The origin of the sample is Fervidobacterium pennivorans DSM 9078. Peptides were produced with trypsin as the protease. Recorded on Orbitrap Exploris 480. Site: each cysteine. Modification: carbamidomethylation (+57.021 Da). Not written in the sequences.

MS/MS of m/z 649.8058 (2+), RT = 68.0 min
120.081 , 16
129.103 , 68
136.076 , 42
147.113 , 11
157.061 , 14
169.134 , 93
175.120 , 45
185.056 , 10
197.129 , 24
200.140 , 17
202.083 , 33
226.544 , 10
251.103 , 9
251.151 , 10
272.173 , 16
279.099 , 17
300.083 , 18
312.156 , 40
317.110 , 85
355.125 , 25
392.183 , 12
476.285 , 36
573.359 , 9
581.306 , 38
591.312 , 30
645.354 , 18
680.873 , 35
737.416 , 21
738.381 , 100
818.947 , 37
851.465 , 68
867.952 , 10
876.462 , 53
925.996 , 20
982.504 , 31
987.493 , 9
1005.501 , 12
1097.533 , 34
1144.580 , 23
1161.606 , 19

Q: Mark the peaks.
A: y(1) +R 175.120, y(4) +TSI 476.285, y(5) +D 591.312, y(6) +F 738.381, y(7) +L 851.465, y(8) +M 982.504, y(9) +D 1097.533, b(2) +SN 202.083, b(3) +D 317.110, b(2)-NH3 185.056, b(3)-NH3 300.083, imm F 120.081

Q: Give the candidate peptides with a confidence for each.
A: SNDMLFDTSIR
How sure: high, 99%

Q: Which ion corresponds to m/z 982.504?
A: m/z 982.504, ion y(8), the last 8 residues (MLFDTSIR), charge 1+.